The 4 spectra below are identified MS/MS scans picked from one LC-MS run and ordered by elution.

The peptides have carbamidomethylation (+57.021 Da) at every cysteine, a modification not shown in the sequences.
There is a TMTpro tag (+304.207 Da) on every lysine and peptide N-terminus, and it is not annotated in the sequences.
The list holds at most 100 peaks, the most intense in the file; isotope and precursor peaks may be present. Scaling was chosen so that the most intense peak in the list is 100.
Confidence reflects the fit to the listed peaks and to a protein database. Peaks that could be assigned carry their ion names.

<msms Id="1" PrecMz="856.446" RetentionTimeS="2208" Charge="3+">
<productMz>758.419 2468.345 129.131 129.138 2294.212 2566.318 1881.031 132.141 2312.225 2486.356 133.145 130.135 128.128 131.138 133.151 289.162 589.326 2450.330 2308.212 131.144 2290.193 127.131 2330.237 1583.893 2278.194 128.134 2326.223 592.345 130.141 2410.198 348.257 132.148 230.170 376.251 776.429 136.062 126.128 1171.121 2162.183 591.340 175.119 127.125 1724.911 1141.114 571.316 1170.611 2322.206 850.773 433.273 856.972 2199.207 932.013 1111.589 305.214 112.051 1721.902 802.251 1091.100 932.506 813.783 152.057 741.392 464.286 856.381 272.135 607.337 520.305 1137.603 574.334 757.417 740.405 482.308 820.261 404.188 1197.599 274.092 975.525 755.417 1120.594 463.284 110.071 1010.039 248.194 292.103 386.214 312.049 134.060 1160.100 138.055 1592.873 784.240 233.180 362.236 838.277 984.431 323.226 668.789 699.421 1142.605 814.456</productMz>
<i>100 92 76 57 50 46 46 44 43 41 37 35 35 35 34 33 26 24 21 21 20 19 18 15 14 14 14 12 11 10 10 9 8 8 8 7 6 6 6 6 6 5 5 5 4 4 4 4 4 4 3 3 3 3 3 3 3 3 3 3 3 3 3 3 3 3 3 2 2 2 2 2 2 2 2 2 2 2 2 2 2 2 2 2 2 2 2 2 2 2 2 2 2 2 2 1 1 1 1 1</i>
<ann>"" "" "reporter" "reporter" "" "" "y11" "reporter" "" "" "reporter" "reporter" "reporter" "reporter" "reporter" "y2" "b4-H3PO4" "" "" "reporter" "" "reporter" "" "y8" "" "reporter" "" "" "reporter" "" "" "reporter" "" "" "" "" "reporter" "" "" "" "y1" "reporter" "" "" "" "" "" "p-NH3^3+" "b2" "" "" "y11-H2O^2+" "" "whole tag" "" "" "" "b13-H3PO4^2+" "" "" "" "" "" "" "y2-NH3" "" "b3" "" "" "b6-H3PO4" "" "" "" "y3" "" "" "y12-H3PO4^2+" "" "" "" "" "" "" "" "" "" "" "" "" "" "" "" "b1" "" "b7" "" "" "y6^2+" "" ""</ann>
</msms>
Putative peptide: GASS(ph)PAEGEKKEDNR, 99%
Theoretical neutral mass: 2566.3210 Da
Backbone bonds with an ion: 9 of 14
Source protein: Potassium voltage-gated channel subfamily KQT member 3 (Kcnq3, O88944)
Protein's organism: Rattus norvegicus

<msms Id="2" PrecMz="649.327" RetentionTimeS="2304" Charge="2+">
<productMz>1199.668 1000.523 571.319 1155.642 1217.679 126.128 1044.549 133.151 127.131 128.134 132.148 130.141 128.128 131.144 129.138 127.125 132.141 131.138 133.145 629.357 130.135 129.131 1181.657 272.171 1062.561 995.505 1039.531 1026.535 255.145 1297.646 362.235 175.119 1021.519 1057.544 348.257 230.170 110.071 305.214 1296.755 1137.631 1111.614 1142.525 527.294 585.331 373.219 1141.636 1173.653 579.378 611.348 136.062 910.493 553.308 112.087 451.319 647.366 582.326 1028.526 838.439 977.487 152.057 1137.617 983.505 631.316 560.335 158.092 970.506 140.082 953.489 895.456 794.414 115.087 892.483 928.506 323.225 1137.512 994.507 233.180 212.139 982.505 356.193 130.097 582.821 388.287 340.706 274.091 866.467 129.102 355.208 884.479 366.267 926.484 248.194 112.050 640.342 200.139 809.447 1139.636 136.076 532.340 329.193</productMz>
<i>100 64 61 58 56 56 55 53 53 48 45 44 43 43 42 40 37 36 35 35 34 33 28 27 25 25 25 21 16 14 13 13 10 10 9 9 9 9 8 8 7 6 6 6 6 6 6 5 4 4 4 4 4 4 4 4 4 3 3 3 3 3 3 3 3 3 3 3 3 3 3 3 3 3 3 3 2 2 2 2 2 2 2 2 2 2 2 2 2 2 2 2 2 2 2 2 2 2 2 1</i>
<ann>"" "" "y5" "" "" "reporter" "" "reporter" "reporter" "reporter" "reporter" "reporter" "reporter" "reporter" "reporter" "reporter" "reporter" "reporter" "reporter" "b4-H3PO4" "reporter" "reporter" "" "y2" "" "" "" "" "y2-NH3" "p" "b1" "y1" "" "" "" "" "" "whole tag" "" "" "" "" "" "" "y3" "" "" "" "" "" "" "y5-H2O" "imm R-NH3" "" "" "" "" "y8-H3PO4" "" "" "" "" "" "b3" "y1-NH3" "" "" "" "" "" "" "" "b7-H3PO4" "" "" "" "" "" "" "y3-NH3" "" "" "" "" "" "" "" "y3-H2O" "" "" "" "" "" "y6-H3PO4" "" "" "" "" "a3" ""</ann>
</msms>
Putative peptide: GPTS(ph)PTTPR, 99%
Theoretical neutral mass: 1296.6400 Da
Backbone bonds with an ion: 6 of 8
Source protein: Neural proliferation differentiation and control protein 1 (Npdc1, F7EWX9)
Protein's organism: Rattus norvegicus

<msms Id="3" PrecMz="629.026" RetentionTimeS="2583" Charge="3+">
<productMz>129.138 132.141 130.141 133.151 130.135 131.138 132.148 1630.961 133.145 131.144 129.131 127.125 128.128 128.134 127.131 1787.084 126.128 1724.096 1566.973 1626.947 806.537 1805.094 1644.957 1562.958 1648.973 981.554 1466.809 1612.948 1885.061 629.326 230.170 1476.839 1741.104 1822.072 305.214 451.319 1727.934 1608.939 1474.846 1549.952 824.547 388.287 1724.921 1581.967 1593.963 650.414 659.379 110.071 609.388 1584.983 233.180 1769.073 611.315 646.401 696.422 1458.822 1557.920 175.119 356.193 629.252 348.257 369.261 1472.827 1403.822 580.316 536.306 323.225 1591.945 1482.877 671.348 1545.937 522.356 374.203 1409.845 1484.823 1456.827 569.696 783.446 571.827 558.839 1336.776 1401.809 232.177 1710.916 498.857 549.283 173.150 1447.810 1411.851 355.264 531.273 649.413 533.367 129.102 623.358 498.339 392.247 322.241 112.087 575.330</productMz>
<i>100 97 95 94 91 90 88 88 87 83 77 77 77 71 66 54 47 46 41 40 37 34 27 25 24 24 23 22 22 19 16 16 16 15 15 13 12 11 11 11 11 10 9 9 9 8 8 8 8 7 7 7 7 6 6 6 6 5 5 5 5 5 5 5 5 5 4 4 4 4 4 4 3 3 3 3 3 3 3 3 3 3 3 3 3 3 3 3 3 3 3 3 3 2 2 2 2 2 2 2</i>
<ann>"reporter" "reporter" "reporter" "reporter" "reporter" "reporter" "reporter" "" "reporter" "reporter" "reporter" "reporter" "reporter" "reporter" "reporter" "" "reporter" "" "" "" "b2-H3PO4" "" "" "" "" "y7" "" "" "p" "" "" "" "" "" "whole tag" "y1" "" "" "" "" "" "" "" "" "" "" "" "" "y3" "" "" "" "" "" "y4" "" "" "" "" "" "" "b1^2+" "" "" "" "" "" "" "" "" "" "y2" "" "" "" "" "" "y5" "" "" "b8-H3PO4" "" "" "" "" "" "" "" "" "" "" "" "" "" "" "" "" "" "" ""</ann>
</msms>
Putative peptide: KS(ph)PTSSSAK, 85%
Theoretical neutral mass: 1884.0539 Da
Backbone bonds with an ion: 7 of 8

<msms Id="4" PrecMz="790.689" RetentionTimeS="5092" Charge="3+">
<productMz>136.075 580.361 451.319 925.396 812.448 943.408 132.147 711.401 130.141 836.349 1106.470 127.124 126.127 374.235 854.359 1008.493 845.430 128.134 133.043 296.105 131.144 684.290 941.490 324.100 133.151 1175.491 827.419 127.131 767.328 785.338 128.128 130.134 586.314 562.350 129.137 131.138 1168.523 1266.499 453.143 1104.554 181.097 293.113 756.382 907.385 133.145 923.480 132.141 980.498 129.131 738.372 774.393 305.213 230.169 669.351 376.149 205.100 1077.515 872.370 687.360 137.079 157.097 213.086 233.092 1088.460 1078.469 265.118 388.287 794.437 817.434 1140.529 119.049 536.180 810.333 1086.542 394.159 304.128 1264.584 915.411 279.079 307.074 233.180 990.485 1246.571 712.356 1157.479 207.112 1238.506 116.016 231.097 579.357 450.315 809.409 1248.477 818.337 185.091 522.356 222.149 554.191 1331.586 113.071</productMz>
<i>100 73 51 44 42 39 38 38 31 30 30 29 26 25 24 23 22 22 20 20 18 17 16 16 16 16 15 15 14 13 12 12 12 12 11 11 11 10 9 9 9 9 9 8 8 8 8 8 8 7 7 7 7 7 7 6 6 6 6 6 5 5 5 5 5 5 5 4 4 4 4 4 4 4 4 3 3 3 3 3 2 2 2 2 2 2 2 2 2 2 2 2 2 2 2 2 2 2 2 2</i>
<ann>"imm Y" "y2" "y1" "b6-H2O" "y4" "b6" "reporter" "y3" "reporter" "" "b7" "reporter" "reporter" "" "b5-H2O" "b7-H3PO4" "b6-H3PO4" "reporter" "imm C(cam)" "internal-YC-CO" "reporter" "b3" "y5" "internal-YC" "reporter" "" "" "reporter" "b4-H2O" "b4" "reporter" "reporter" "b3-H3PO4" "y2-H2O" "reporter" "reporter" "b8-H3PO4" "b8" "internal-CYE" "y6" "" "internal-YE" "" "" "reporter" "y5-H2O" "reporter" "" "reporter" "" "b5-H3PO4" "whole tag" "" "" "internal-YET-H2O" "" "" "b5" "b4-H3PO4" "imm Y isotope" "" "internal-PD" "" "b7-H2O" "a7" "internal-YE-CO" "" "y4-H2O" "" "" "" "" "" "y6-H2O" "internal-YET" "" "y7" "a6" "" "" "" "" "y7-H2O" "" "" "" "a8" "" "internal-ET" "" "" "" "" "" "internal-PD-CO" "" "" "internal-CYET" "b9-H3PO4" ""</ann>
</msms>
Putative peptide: S(ph)PDTSAYCYETMEK, 99%
Theoretical neutral mass: 2369.0454 Da
Backbone bonds with an ion: 11 of 13
Source protein: Microtubule-associated protein 1B (Map1b, P15205)
Protein's organism: Rattus norvegicus

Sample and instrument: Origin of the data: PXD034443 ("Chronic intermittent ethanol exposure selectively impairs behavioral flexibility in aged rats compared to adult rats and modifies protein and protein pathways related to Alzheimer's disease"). Sample organism: Rattus norvegicus. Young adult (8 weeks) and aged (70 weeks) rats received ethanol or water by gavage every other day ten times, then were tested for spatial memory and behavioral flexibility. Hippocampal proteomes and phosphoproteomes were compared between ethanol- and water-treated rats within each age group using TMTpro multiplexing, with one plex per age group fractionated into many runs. Digestion: trypsin. Instrument: Q Exactive HF.